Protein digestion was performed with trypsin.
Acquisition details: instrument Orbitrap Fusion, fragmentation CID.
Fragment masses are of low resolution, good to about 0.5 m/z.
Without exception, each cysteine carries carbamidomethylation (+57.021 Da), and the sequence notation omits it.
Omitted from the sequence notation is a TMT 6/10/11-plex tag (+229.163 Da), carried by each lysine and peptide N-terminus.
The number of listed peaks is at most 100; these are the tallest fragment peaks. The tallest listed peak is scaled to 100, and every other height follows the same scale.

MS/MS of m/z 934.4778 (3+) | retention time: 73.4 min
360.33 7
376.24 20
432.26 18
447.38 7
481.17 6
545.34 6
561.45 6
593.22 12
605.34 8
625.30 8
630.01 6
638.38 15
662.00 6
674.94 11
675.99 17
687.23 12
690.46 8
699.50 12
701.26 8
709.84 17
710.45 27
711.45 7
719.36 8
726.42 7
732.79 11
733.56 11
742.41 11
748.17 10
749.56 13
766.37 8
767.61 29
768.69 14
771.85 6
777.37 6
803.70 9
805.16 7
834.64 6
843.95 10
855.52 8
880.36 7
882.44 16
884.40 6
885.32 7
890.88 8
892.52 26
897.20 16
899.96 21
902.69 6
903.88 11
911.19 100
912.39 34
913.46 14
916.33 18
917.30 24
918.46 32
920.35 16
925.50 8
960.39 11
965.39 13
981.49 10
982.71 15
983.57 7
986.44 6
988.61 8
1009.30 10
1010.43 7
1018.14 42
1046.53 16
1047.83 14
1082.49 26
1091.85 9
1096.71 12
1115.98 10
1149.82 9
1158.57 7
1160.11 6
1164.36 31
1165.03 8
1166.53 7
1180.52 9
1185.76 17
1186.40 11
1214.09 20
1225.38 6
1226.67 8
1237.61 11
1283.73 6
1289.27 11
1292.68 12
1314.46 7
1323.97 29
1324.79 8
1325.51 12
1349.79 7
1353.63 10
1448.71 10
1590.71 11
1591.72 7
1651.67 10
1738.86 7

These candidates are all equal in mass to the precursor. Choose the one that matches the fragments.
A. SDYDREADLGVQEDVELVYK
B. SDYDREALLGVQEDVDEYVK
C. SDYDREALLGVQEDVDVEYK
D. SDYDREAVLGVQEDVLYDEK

B
Looking at matched b and y ions, we get 11 for A, 23 for B, 20 for C and 9 for D.

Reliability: very high, 99%
Annotated peaks: {"b14²⁺": 911.19, "b16²⁺": 1018.14, "b18²⁺": 1164.36, "y4": 767.61, "b4": 710.45, "b17²⁺": 1082.49, "y1": 376.24, "b2": 432.26, "y18²⁺": 1185.76, "y16²⁺": 1046.53, "y5": 882.44, "y3": 638.38, "y4 iso1": 768.69, "b9": 1292.68, "y7": 1096.71, "y14²⁺": 903.88, "b15²⁺": 960.39, "b11": 1448.71, "y9": 1353.63, "y6": 981.49, "b4 iso1": 711.45, "b10": 1349.79}